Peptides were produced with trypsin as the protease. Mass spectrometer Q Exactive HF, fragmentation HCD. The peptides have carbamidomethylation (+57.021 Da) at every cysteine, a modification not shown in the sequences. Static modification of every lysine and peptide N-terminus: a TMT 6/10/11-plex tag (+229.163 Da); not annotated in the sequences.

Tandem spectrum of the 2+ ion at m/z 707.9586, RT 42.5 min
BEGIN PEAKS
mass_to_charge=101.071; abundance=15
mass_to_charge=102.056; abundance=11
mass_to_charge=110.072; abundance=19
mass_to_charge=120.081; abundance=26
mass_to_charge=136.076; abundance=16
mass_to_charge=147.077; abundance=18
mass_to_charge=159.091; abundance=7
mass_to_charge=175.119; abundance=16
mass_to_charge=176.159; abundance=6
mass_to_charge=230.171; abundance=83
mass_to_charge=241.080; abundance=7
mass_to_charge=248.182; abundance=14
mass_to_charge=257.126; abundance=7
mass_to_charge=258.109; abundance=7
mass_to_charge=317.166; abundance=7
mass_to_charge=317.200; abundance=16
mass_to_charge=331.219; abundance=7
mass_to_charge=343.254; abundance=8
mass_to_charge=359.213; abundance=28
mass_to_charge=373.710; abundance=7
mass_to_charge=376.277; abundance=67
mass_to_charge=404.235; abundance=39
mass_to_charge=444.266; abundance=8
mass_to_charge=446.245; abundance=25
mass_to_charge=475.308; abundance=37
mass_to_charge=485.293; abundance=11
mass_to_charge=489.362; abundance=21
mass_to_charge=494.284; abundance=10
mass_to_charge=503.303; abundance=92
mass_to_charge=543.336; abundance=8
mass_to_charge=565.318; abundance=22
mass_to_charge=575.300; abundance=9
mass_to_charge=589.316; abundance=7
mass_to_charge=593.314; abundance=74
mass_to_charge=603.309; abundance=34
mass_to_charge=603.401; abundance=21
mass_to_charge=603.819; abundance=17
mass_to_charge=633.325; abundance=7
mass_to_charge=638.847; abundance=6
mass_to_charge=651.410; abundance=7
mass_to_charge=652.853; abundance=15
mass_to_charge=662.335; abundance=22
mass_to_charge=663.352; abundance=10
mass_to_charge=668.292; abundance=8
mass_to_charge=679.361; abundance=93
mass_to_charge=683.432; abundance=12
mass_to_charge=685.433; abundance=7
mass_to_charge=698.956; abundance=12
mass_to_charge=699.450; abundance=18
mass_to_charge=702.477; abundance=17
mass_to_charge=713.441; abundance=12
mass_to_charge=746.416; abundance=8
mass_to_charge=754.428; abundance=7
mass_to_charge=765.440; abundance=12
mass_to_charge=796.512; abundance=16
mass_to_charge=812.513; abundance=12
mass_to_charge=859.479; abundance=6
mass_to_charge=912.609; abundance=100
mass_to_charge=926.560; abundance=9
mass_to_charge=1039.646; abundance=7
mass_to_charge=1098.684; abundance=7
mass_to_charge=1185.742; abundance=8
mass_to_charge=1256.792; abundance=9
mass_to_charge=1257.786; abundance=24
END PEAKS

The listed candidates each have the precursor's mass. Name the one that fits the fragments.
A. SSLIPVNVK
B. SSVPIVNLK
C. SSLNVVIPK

Chosen: B (SSVPIVNLK).

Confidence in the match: 0.99
Identified fragments:
- 376.277: y1 +K
- 489.362: y2 +L
- 603.401: y3 +N
- 702.477: y4 +V
- 912.609: y6 +PI
- 317.200: b1 +S
- 404.235: b2 +S
- 503.303: b3 +V
- 713.441: b5 +PI
- 812.513: b6 +V
- 926.560: b7 +N
- 1039.646: b8 +L
- 485.293: b3-H2O
- 475.308: a3
- 698.956: p-H2O++
- 699.450: p-NH3++
- 230.171: tag ion